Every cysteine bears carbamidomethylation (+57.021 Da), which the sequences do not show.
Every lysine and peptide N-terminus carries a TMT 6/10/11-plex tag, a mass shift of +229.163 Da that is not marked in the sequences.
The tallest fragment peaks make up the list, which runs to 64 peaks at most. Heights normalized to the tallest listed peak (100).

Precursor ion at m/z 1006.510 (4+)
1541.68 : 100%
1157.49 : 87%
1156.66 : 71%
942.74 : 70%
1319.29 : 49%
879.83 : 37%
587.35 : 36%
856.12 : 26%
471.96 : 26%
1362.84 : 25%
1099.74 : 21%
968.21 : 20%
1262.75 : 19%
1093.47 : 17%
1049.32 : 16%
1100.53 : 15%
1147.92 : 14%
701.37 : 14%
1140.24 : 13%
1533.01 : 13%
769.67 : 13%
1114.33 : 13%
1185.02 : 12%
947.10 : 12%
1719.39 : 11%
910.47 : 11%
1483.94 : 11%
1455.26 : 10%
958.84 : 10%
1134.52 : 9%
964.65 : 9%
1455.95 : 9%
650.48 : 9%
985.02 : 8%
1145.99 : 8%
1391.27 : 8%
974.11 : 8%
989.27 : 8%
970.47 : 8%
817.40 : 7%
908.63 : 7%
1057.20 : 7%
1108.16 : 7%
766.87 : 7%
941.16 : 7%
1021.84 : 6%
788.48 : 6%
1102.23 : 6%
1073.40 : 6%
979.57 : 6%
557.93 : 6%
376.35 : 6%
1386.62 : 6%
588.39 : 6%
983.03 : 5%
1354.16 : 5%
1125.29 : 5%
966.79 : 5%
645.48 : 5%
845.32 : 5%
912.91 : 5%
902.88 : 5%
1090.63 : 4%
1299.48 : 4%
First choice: LNVFKNDQDTWDYTNPNLSGQGDPGSNPNK
Estimated confidence: 99%
Other contenders: none
PTMs: only the fixed ones | Matched intensity: 70% | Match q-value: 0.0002 | Species: Homo sapiens
Fragment matches: 376.35 = y1 | 471.96 = y7²⁺ | 557.93 = y9²⁺ | 587.35 = y3 | 588.39 = y3 M+1 | 645.48 = b7²⁺ | 650.48 = y11²⁺ | 701.37 = y4 | 766.87 = b9²⁺ | 788.48 = y5 | 817.40 = b10²⁺ | 845.32 = y6 | 856.12 = y15²⁺ | 910.47 = b11²⁺ | 912.91 = y16²⁺ | 942.74 = y7 | 968.21 = b12²⁺ | 1049.32 = b13²⁺ | 1093.47 = y19-H2O²⁺ | 1114.33 = y9 | 1156.66 = y27³⁺ or b6-H2O | 1157.49 = b15²⁺ | 1262.75 = b17²⁺ | 1299.48 = y11 | 1319.29 = b18²⁺ | 1362.84 = b19²⁺ | 1386.62 = y12 | 1391.27 = b20²⁺ | 1455.26 = b21²⁺ | 1483.94 = b22²⁺ | 1533.01 = b9 or b23-NH3²⁺ | 1541.68 = b23²⁺

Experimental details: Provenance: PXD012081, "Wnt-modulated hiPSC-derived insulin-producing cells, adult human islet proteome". Species sampled: Homo sapiens. Sample details: run type: fraction series; material: hiPSC-derived pancreatic endocrine cells and adult pancreatic islets (mixed in TMT pool); extract: basic pH reversed-phase peptide fraction. The protein sample was treated with trypsin for digestion. Instrument used: Orbitrap Fusion. Fragmentation used: CID. Fragment masses are of low resolution, good to about 0.5 m/z.